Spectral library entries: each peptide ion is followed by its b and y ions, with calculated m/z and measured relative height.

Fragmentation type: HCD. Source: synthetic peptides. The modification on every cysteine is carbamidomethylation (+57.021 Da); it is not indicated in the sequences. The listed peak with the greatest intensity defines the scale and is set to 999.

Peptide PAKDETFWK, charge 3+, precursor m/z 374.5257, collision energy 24
147.113 (Intensität 330) [y1] / 149.100 (Intensität 6) [b3(2+)] / 169.097 (Intensität 62) [b2] / 206.613 (Intensität 151) [b4(2+)] / 240.634 (Intensität 74) [y3(2+)] / 271.134 (Intensität 80) [b5(2+)] / 291.158 (Intensität 62) [y4(2+)] / 297.192 (Intensität 58) [b3] / 321.658 (Intensität 135) [b6(2+)] / 333.192 (Intensität 446) [y2] /
355.679 (Intensität 6) [y5(2+)] / 395.193 (Intensität 82) [b7(2+)] / 412.219 (Intensität 92) [b4] / 477.240 (Intensität 234) [y7(2+)] / 480.261 (Intensität 486) [y3] / 488.232 (Intensität 93) [b8(2+)] / 512.759 (Intensität 999) [y8(2+)] / 541.262 (Intensität 76) [b5] / 581.308 (Intensität 260) [y4] / 642.309 (Intensität 58) [b6] /
710.351 (Intensität 64) [y5] / 789.378 (Intensität 165) [b7] / 825.378 (Intensität 266) [y6]

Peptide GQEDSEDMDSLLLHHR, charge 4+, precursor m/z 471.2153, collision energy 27
175.119 (Intensität 134) [y1] / 186.087 (Intensität 209) [b2] / 225.122 (Intensität 25) [y3(2+)] / 281.664 (Intensität 34) [y4(2+)] / 312.178 (Intensität 182) [y2] / 315.130 (Intensität 69) [b3] / 338.206 (Intensität 99) [y5(2+)] / 374.534 (Intensität 41) [y9(3+)] / 394.748 (Intensität 93) [y6(2+)] / 430.157 (Intensität 71) [b4] /
438.264 (Intensität 516) [y7(2+)] / 449.237 (Intensität 258) [y3] / 495.778 (Intensität 999) [y8(2+)] / 517.189 (Intensität 124) [b5] / 561.298 (Intensität 410) [y9(2+)] / 562.321 (Intensität 288) [y4] / 566.258 (Intensität 61) [y14(3+)] / 618.811 (Intensität 504) [y10(2+)] / 646.231 (Intensität 55) [b6] / 675.405 (Intensität 173) [y5] /
683.333 (Intensität 43) [y11(2+)] / 761.258 (Intensität 180) [b7] / 875.521 (Intensität 32) [y7] / 990.548 (Intensität 25) [y8]

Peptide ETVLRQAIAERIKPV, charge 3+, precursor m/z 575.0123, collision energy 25
118.086 (Intensität 7) [y1] / 215.139 (Intensität 702) [y2] / 231.098 (Intensität 39) [b2] / 306.713 (Intensität 52) [y5(2+)] / 330.166 (Intensität 16) [b3] / 343.234 (Intensität 31) [y3] / 364.208 (Intensität 14) [b6(2+)] / 371.235 (Intensität 8) [y6(2+)] / 399.727 (Intensität 67) [b7(2+)] / 406.753 (Intensität 34) [y7(2+)] /
456.269 (Intensität 46) [b8(2+)] / 463.295 (Intensität 27) [y8(2+)] / 491.788 (Intensität 9) [b9(2+)] / 498.814 (Intensität 17) [y9(2+)] / 562.843 (Intensität 14) [y10(2+)] / 599.351 (Intensität 14) [b5] / 612.419 (Intensität 9) [y5] / 634.359 (Intensität 40) [b11(2+)] / 640.893 (Intensität 39) [y11(2+)] / 690.902 (Intensität 64) [b12(2+)] /
697.436 (Intensität 98) [y12(2+)] / 727.410 (Intensität 13) [b6] / 741.462 (Intensität 31) [y6] / 746.970 (Intensität 160) [y13(2+)] / 754.949 (Intensität 999) [b13(2+)] / 797.494 (Intensität 29) [y14(2+)] / 798.447 (Intensität 70) [b7] / 803.475 (Intensität 11) [b14(2+)] / 812.499 (Intensität 260) [y7] / 911.531 (Intensität 15) [b8] /
925.583 (Intensität 17) [y8] / 1111.611 (Intensität 12) [b10]

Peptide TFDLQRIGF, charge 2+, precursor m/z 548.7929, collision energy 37
166.086 (Intensität 81) [y1] / 223.108 (Intensität 69) [y2] / 249.123 (Intensität 164) [b2] / 336.192 (Intensität 14) [y3] / 364.150 (Intensität 195) [b3] / 367.221 (Intensität 6) [y6(2+)] / 466.253 (Intensität 2) [b8(2+)] / 477.234 (Intensität 7) [b4] / 492.293 (Intensität 144) [y4] / 605.293 (Intensität 3) [b5] /
620.352 (Intensität 277) [y5] / 733.436 (Intensität 464) [y6] / 761.394 (Intensität 64) [b6] / 848.462 (Intensität 999) [y7] / 874.478 (Intensität 8) [b7] / 931.500 (Intensität 10) [b8] / 995.531 (Intensität 65) [y8]

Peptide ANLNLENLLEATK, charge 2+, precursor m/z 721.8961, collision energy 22
147.113 (Intensität 204) [y1] / 186.087 (Intensität 778) [b2] / 248.160 (Intensität 218) [y2] / 299.171 (Intensität 416) [b3] / 319.198 (Intensität 378) [y3] / 413.214 (Intensität 298) [b4] / 448.240 (Intensität 497) [y4] / 515.793 (Intensität 10) [y9(2+)] / 526.298 (Intensität 387) [b5] / 561.324 (Intensität 267) [y5] /
572.814 (Intensität 42) [y10(2+)] / 629.356 (Intensität 560) [y11(2+)] / 655.341 (Intensität 121) [b6] / 674.408 (Intensität 133) [y6] / 686.378 (Intensität 80) [y12(2+)] / 769.384 (Intensität 28) [b7] / 788.451 (Intensität 458) [y7] / 882.468 (Intensität 87) [b8] / 917.494 (Intensität 999) [y8] / 995.552 (Intensität 96) [b9] /
1030.578 (Intensität 564) [y9] / 1124.595 (Intensität 77) [b10] / 1144.621 (Intensität 714) [y10] / 1195.632 (Intensität 45) [b11] / 1257.705 (Intensität 206) [y11] / 1296.679 (Intensität 53) [b12]

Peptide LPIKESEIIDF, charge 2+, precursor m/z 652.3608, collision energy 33
166.086 (Intensität 594) [y1] / 211.144 (Intensität 180) [b2] / 281.113 (Intensität 999) [y2] / 324.228 (Intensität 54) [b3] / 394.197 (Intensität 60) [y3] / 399.224 (Intensität 136) [b7(2+)] / 452.323 (Intensität 77) [b4] / 455.766 (Intensität 148) [b8(2+)] / 512.308 (Intensität 20) [b9(2+)] / 569.821 (Intensität 96) [b10(2+)] /
581.366 (Intensität 84) [b5] / 595.819 (Intensität 32) [y10(2+)] / 668.398 (Intensität 54) [b6] / 797.440 (Intensität 602) [b7] / 910.524 (Intensität 982) [b8] / 980.494 (Intensität 24) [y8] / 1023.608 (Intensität 242) [b9] / 1093.578 (Intensität 30) [y9] / 1138.635 (Intensität 95) [b10] / 1190.630 (Intensität 25) [y10]

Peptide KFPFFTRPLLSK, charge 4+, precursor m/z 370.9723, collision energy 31
147.113 (Intensität 481) [y1] / 234.145 (Intensität 688) [y2] / 276.171 (Intensität 225) [b2] / 279.186 (Intensität 13) [y5(2+)] / 321.199 (Intensität 12) [y8(3+)] / 347.229 (Intensität 139) [y3] / 373.223 (Intensität 465) [b3] / 402.573 (Intensität 11) [y10(3+)] / 407.761 (Intensität 999) [y7(2+)] / 460.313 (Intensität 16) [y4] /
462.758 (Intensität 11) [b7(2+)] / 481.295 (Intensität 827) [y8(2+)] / 511.285 (Intensität 11) [b8(2+)] / 520.292 (Intensität 248) [b4] / 554.829 (Intensität 40) [y9(2+)] / 557.366 (Intensität 146) [y5] / 567.827 (Intensität 13) [b9(2+)] / 713.467 (Intensität 52) [y6] / 814.515 (Intensität 85) [y7] / 961.583 (Intensität 11) [y8]

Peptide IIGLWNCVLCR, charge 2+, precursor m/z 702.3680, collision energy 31
175.119 (Intensität 473) [y1] / 227.175 (Intensität 335) [b2] / 284.197 (Intensität 475) [b3] / 335.150 (Intensität 154) [y2] / 448.234 (Intensität 179) [y3] / 504.231 (Intensität 51) [y7(2+)] / 547.302 (Intensität 107) [y4] / 645.826 (Intensität 82) [y10(2+)] / 707.333 (Intensität 275) [y5] / 821.376 (Intensität 591) [y6] /
1007.455 (Intensität 775) [y7] / 1177.561 (Intensität 999) [y9]

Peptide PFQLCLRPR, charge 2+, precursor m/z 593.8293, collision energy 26
175.119 (Intensität 326) [y1] / 245.128 (Intensität 320) [b2] / 272.172 (Intensität 999) [y2] / 373.187 (Intensität 722) [b3] / 471.769 (Intensität 547) [y7(2+)] / 701.388 (Intensität 270) [y5] / 915.487 (Intensität 840) [b7] / 942.530 (Intensität 268) [y7]

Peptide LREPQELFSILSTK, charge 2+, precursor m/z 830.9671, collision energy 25
147.113 (Intensität 352) [y1] / 248.160 (Intensität 371) [y2] / 335.193 (Intensität 999) [y3] / 399.235 (Intensität 274) [b3] / 448.277 (Intensität 503) [y4] / 550.790 (Intensität 195) [b9(2+)] / 561.361 (Intensität 155) [y5] / 607.332 (Intensität 153) [b10(2+)] / 648.393 (Intensität 300) [y6] / 663.874 (Intensität 206) [b11(2+)] /
707.390 (Intensität 132) [b12(2+)] / 753.389 (Intensität 135) [b6] / 795.461 (Intensität 130) [y7] / 866.473 (Intensität 182) [b7] / 908.545 (Intensität 137) [y8] / 1013.541 (Intensität 219) [b8] / 1100.573 (Intensität 334) [b9] / 1213.658 (Intensität 523) [b10] / 1262.699 (Intensität 215) [y11] / 1326.742 (Intensität 883) [b11] /
1391.742 (Intensität 203) [y12] / 1413.774 (Intensität 333) [b12] / 1514.821 (Intensität 332) [b13]

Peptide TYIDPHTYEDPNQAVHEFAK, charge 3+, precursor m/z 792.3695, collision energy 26
147.113 (Intensität 123) [y1] / 218.150 (Intensität 55) [y2] / 265.118 (Intensität 610) [b2] / 365.218 (Intensität 67) [y3] / 378.202 (Intensität 50) [b3] / 401.216 (Intensität 35) [y7(2+)] / 465.246 (Intensität 53) [y8(2+)] / 493.229 (Intensität 183) [b4] / 494.261 (Intensität 84) [y4] / 522.267 (Intensität 46) [y9(2+)] /
570.793 (Intensität 639) [y10(2+)] / 628.307 (Intensität 288) [y11(2+)] / 631.320 (Intensität 225) [y5] / 727.341 (Intensität 49) [b6] / 730.388 (Intensität 177) [y6] / 774.360 (Intensität 100) [y13(2+)] / 801.425 (Intensität 198) [y7] / 824.884 (Intensität 86) [y14(2+)] / 828.389 (Intensität 175) [b7] / 893.413 (Intensität 140) [y15(2+)] /
929.484 (Intensität 88) [y8] / 941.940 (Intensität 999) [y16(2+)] / 991.452 (Intensität 52) [b8] / 999.453 (Intensität 167) [y17(2+)] / 1043.527 (Intensität 66) [y9] / 1055.995 (Intensität 376) [y18(2+)] / 1079.479 (Intensität 49) [b18(2+)] / 1114.998 (Intensität 37) [b19(2+)] / 1137.527 (Intensität 48) [y19(2+)] / 1140.580 (Intensität 134) [y10] /
1235.521 (Intensität 350) [b10] / 1255.607 (Intensität 65) [y11]

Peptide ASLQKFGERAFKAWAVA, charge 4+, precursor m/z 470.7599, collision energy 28
159.076 (Intensität 158) [b2] / 189.123 (Intensität 147) [y2] / 510.293 (Intensität 147) [y9(2+)] / 536.960 (Intensität 109) [y14(3+)] / 540.960 (Intensität 212) [b14(3+)] / 564.639 (Intensität 730) [b15(3+)] / 574.654 (Intensität 581) [y15(3+)] / 597.662 (Intensität 152) [b16(3+)] / 603.325 (Intensität 142) [y11(2+)] / 603.665 (Intensität 999) [y16(3+)] /
676.859 (Intensität 168) [y12(2+)] / 682.378 (Intensität 153) [b12(2+)] / 717.896 (Intensität 126) [b13(2+)] / 740.907 (Intensität 226) [y13(2+)] / 804.936 (Intensität 89) [y14(2+)] / 810.936 (Intensität 105) [b14(2+)] / 846.454 (Intensität 67) [b15(2+)]

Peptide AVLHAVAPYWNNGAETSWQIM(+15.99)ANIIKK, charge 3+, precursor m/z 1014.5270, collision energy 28
147.113 (Intensität 258) [y1] / 171.113 (Intensität 147) [b2] / 275.208 (Intensität 225) [y2] / 388.292 (Intensität 209) [y3] / 421.256 (Intensität 342) [b4] / 492.293 (Intensität 805) [b5] / 591.361 (Intensität 475) [b6] / 662.398 (Intensität 999) [b7] / 686.456 (Intensität 206) [y6] / 697.354 (Intensität 251) [b13(2+)] /
922.515 (Intensität 411) [b9] / 946.575 (Intensität 276) [y8] / 1074.634 (Intensität 196) [y9] / 1108.594 (Intensität 218) [b10] / 1190.591 (Intensität 207) [y20(2+)] / 1275.644 (Intensität 135) [y22(2+)] / 1448.793 (Intensität 251) [y12]

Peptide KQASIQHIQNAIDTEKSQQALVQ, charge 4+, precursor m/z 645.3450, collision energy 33
110.071 (Intensität 125) [imm. H] / 147.076 (Intensität 999) [y1] / 246.145 (Intensität 295) [y2] / 257.161 (Intensität 33) [b2] / 328.198 (Intensität 22) [b3] / 397.219 (Intensität 148) [b7(2+)] / 407.223 (Intensität 6) [b11(3+)] / 453.761 (Intensität 52) [b8(2+)] / 517.791 (Intensität 105) [b9(2+)] / 528.314 (Intensität 28) [b5] /
566.304 (Intensität 27) [y10(2+)] / 574.812 (Intensität 168) [b10(2+)] / 610.331 (Intensität 300) [b11(2+)] / 631.666 (Intensität 17) [b17(3+)] / 656.373 (Intensität 101) [b6] / 666.873 (Intensität 85) [b12(2+)] / 674.352 (Intensität 37) [b18(3+)] / 680.359 (Intensität 48) [y12(2+)] / 715.878 (Intensität 36) [y13(2+)] / 724.386 (Intensität 99) [b13(2+)] /
774.910 (Intensität 42) [b14(2+)] / 778.412 (Intensität 34) [b21(3+)] / 793.432 (Intensität 86) [b7] / 839.431 (Intensität 61) [b15(2+)] / 893.471 (Intensität 11) [y16(2+)] / 903.479 (Intensität 23) [b16(2+)] / 906.516 (Intensität 66) [b8] / 946.995 (Intensität 15) [b17(2+)] / 1011.024 (Intensität 10) [b18(2+)] / 1034.574 (Intensität 20) [b9] /
1148.617 (Intensität 12) [b10] / 1219.654 (Intensität 16) [b11]